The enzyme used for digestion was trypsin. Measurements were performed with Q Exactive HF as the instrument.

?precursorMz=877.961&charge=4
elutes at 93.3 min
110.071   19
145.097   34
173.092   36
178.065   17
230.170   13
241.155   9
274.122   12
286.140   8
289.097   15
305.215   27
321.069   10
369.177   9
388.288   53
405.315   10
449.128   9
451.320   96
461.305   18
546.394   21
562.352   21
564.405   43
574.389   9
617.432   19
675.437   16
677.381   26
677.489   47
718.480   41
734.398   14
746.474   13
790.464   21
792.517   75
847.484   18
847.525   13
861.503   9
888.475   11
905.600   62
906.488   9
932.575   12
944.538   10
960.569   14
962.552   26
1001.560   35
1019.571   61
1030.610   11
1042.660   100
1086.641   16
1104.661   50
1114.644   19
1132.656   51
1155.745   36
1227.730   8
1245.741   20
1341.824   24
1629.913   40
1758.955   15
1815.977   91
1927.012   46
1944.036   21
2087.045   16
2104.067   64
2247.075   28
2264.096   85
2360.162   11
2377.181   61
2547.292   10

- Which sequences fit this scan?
  TALK(tmtpro)EDGILC(cam)C(cam)QGEC(cam)QWLHLDLIK(tmtpro), confident

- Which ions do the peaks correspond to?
  110.071 is immonium H; 145.097 is a2+; 173.092 is b2+; 274.122 is LC(cam) internal; 286.140 is DGI internal; 289.097 is C(cam)Q internal; 305.215 is whole tag; 321.069 is C(cam)C(cam) internal; 449.128 is C(cam)C(cam)Q internal; 451.320 is y1+; 546.394 is y2-H2O+; 562.352 is K(tmtpro)E internal; 564.405 is y2+; 617.432 is ALK(tmtpro) internal; 675.437 is LK(tmtpro)E internal; 677.381 is K(tmtpro)ED internal; 677.489 is y3+; 718.480 is b4+; 734.398 is K(tmtpro)EDG internal; 746.474 is ALK(tmtpro)E internal; 790.464 is LK(tmtpro)ED internal; 792.517 is y4+; 847.525 is b5+; 905.600 is y5+; 944.538 is b6-H2O+; 962.552 is b6+; 1001.560 is b7-H2O+; 1019.571 is b7+; 1042.660 is y6+; 1104.661 is a8+; 1114.644 is b8-H2O+; 1132.656 is b8+; 1155.745 is y7+; 1227.730 is b9-H2O+; 1245.741 is b9+; 1341.824 is y8+; 1629.913 is y10+; 1758.955 is y11+; 1815.977 is y12+; 1927.012 is y13-NH3+; 1944.036 is y13+; 2087.045 is y14-NH3+; 2104.067 is y14+; 2247.075 is y15-NH3+; 2264.096 is y15+; 2360.162 is y16-NH3+; 2377.181 is y16+; 2547.292 is y18+

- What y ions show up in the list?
  y1, y2, y3, y4, y5, y6, y7, y8, y10, y11, y12, y13, y14, y15, y16 and y18.

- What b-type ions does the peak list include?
  b2, b4, b5, b6, b7, b8 and b9.